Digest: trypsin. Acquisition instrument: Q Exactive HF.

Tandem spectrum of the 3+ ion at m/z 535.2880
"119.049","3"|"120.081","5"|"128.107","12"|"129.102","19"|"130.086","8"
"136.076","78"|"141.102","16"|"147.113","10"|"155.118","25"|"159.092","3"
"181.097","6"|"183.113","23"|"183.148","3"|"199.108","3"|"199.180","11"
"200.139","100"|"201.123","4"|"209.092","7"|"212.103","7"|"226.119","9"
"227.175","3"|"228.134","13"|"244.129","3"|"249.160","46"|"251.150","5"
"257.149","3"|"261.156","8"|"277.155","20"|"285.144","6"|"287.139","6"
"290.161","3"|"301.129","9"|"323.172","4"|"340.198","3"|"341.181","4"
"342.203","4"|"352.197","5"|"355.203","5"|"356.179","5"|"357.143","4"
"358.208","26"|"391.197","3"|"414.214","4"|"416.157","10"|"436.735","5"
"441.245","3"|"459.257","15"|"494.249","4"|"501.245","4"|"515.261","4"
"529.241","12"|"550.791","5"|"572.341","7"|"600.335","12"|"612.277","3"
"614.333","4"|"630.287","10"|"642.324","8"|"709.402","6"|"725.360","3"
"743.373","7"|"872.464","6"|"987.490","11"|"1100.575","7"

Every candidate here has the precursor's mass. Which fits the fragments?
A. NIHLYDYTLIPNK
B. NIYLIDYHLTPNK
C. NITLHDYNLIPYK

Answer: B (NIYLIDYHLTPNK). Number of matched b and y ions: 4 for A, 15 for B and 3 for C.

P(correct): 99%
Peak labels: {"y1 +K": 147.113, "y2 +N": 261.156, "y3 +P": 358.208, "y4 +T": 459.257, "y5 +L": 572.341, "y6 +H": 709.402, "y6²⁺": 355.203, "y7 +Y": 872.464, "y7²⁺": 436.735, "y8 +D": 987.490, "y8²⁺": 494.249, "y9 +I": 1100.575, "y9²⁺": 550.791, "b2 +NI": 228.134, "b3 +Y": 391.197, "y1-H2O": 129.102, "y1-NH3": 130.086, "y2-NH3": 244.129, "y3-H2O": 340.198, "y3-NH3": 341.181, "y4-H2O": 441.245, "b5-NH3": 600.335, "a2": 200.139, "internal TP-H2O": 181.097, "internal TP": 199.108, "internal LI-CO": 199.180, "internal PN": 212.103, "internal LI": 227.175, "internal IY-CO": 249.160, "internal HL": 251.150, "internal IY": 277.155, "internal YH": 301.129, "internal LID": 342.203, "internal HLT": 352.197, "internal YHL": 414.214, "internal DYH": 416.157, "internal YHLT": 515.261, "internal IDYH": 529.241, "imm(Y)": 136.076}